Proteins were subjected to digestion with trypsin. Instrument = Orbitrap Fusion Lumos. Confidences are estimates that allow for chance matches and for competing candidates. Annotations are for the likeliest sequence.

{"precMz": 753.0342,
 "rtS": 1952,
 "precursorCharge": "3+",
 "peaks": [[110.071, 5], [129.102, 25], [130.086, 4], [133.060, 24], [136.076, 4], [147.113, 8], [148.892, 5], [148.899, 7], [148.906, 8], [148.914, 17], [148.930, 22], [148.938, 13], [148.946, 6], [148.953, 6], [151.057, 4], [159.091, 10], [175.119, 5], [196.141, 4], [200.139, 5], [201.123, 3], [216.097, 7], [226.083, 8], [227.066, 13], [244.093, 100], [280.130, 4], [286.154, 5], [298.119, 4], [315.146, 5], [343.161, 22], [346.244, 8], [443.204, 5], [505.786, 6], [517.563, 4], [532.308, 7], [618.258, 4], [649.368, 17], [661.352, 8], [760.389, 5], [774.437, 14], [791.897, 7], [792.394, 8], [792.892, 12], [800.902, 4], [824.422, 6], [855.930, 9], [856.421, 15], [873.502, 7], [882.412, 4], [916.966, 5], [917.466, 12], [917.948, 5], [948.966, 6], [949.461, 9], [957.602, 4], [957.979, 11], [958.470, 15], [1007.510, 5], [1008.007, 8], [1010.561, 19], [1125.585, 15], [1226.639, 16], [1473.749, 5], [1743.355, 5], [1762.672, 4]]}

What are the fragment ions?
y1: 147.113
y3: 346.244
y5: 532.308
y6: 661.352
y7: 774.437
y8: 873.502
y9: 1010.561
y9^2: 505.786
y10: 1125.585
y11: 1226.639
y14^2: 800.902
y16^2: 957.979
y17^2: 1007.510
b2: 244.093
b3: 343.161
y1-H2O: 129.102
y1-NH3: 130.086
y14-H2O^2: 791.897
y14-NH3^2: 792.394
y15-H2O^2: 855.930
y15-NH3^2: 856.421
y16-H2O^2: 948.966
y16-NH3^2: 949.461
b2-H2O: 226.083
b2-NH3: 227.066
a2: 216.097
internal AK: 200.139
internal VT: 201.123
internal VW: 286.154
internal WQ: 315.146
internal WQQ: 443.204
Imm-H: 110.071
Imm-W: 159.091
y14-NH3^2+i: 792.892
y17^2+i: 1008.007

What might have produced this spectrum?
DQVWQQM(+15.99)VTN(+0.98)HVLEADAKK
P(correct): 0.90
Alternative assignments: DQVW(+15.99)QQMVTN(+0.98)HVLEADAKK (0.10)

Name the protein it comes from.
Peptidylprolyl isomerase (CUC04_10135, A0A2G9ID54), residues 88 to 106 (other genes whose proteins hold it: 12).

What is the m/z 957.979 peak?
m/z 957.979 is assigned as y16^2, that is, the last 16 residues (WQQMVTNHVLEADAKK), charge 2+.